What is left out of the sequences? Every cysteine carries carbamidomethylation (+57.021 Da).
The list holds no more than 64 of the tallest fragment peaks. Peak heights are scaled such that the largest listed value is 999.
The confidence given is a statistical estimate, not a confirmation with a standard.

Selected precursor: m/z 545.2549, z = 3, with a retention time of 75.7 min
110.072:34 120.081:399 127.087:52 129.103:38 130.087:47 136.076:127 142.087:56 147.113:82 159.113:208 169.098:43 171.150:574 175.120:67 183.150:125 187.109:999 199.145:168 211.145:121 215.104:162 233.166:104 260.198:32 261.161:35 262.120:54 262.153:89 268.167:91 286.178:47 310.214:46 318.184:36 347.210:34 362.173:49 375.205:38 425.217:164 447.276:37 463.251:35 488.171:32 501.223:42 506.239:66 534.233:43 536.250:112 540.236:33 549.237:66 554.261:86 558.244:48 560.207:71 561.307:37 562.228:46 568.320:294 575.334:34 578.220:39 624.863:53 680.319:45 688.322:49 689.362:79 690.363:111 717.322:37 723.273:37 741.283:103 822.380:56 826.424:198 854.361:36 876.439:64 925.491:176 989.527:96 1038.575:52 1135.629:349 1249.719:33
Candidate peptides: {"DVFLGTFLYEYSR + an aluminium ion in place of three protons (+23.958 Da) (site open)": "90%"}
Source protein: Albumin (ALB, A0A6J2DJK1); Neutral mass: 1632.743 Da
Labelled peaks: y(1) 175.120; y(2) 262.153; y(3) 425.217; y(4) 578.220; y(5) 741.283; y(6) 854.361; y(7)++ 501.223; b(2) 215.104; b(3) 362.173; y(4)-H2O 560.207; y(5)-H2O 723.273; a(2) 187.109; internal FLG 318.184; Imm-F 120.081; Imm-Y 136.076

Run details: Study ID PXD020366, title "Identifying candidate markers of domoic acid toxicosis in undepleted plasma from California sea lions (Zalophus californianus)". Species sampled: Zalophus californianus. Experimental condition: material: plasma, undepleted. The proteins underwent trypsin digestion. These spectra were measured on Orbitrap Fusion Lumos.